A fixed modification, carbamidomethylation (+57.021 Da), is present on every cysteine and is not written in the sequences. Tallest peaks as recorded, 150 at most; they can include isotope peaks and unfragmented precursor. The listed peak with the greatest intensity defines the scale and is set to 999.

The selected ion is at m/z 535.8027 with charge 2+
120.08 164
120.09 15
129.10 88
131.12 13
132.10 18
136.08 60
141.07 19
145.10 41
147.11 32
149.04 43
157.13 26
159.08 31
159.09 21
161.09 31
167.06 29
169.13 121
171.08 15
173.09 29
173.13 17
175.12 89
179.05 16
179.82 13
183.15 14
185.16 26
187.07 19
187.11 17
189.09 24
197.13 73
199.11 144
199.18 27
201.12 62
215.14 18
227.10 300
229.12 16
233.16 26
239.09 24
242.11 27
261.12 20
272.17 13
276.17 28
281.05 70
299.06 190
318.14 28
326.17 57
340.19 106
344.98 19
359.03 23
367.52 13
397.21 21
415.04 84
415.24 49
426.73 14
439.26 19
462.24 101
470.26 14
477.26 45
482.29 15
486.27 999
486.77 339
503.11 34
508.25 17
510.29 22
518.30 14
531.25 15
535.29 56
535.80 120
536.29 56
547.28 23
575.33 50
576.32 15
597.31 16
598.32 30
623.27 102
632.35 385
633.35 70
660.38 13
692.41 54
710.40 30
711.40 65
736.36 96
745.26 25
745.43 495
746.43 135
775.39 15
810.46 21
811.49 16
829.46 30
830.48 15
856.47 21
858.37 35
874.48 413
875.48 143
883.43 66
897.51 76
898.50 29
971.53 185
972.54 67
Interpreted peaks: 175.12 = y1 | 276.17 = y2 | 462.24 = y3 | 575.33 = y4 | 632.35 = y5 | 745.43 = y6 | 874.48 = y7 | 971.53 = y8 | 486.27 = y8++ | 197.13 = b2 | 326.17 = b3 | 439.26 = b4 | 856.47 = y7-H2O | 477.26 = y8-H2O++ | 169.13 = a2 | 535.80 = prec++ | 199.11 = int. PE-CO | 227.10 = int. PE | 340.19 = int. PEL | 397.21 = int. PELG | 510.29 = int. PELGL | 159.09 = imm W | 486.77 = y8++ isotope | 633.35 = y5 isotope | 746.43 = y6 isotope | 875.48 = y7 isotope | 972.54 = y8 isotope
Suggested sequence: VPELGLWTR - near certain, 99%
PTMs: none | Molecular formula: C50H79N13O13 | Precursor mass error: -1.1 ppm | Backbone bonds with an ion: 8 of 8 | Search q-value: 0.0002 | Neutral mass: 1069.591 Da | Peptide ends: one end was not made by the enzyme

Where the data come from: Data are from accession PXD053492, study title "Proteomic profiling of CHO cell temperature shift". In terms of species, the sample is from Cricetulus griseus. Experimental condition: strain: CHO-K1 (monoclonal antibody producing); material: cells; medium: SFM-II; treatment: 37 °C (no shift). Digestion of the proteins employed trypsin. MS instrument: Orbitrap Eclipse | fragmentation: HCD.